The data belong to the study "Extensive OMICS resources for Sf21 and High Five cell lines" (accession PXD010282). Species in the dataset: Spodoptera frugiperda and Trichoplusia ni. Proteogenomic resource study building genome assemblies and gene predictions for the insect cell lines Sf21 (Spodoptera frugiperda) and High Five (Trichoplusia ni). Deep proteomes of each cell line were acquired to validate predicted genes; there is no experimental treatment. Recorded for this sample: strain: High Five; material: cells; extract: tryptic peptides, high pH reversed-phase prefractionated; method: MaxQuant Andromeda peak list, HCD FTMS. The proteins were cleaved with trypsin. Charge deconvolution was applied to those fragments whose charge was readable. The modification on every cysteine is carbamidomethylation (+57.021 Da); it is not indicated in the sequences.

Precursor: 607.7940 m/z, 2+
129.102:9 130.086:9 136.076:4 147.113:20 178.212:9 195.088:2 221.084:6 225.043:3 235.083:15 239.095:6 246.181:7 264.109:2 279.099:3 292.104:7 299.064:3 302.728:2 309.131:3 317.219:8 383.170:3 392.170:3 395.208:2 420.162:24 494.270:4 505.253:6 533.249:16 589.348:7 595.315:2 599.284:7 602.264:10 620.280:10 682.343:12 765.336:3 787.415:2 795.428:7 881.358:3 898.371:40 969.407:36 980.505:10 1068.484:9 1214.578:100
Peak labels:
m/z 129.10: y1-H2O
m/z 130.09: y1-NH3
m/z 136.08: imm. Y
m/z 147.11: y1
m/z 235.08: b2
m/z 246.18: y2
m/z 264.11: a3
m/z 279.10: YD internal
m/z 292.10: b3
m/z 317.22: y3
m/z 383.17: b7-H2O++
m/z 392.17: b7++
m/z 420.16: b4
m/z 505.25: a5
m/z 533.25: b5
m/z 595.32: y5
m/z 599.28: parent-NH3++
m/z 602.26: b6-H2O
m/z 620.28: b6
m/z 682.34: y6
m/z 765.34: b7-H2O
m/z 795.43: y7
m/z 898.37: b8
m/z 969.41: b9
m/z 980.51: y9
m/z 1068.48: b10
m/z 1214.58: parent
Match: HN(-nh3)GQLSYDAVK
Confidence: medium, 75%